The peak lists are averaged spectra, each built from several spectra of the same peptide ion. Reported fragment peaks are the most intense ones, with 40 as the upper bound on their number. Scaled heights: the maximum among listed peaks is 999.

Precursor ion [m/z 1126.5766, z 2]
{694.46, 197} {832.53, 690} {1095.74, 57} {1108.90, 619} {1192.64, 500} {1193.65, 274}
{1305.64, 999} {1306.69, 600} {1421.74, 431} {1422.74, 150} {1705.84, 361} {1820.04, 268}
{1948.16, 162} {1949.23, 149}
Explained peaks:
| m/z | ion |
|---|---|
| 694.46 | y5 |
| 832.53 | b5 |
| 1192.64 | y10 |
| 1193.65 | y10 M+1 |
| 1305.64 | y11 |
| 1306.69 | y11 M+1 |
| 1705.84 | y15 |
Assignment: (+304.21)-EIGLDDISTPNVYNQNR (0.90)
Modifications: an iTRAQ 8-plex tag on the N-terminus
Elemental formula: C89[13C]7H154N27[15N]O34
Calculated mass: 2251.1387 Da
Order not fixed by the main ion series: E1-I2, G3-D5, S8-V12, Y13-R17

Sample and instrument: The sample was taken from Arabidopsis thaliana. Fragmentation used: CID. Fragments were measured at unit resolution, so match them within 0.5 m/z.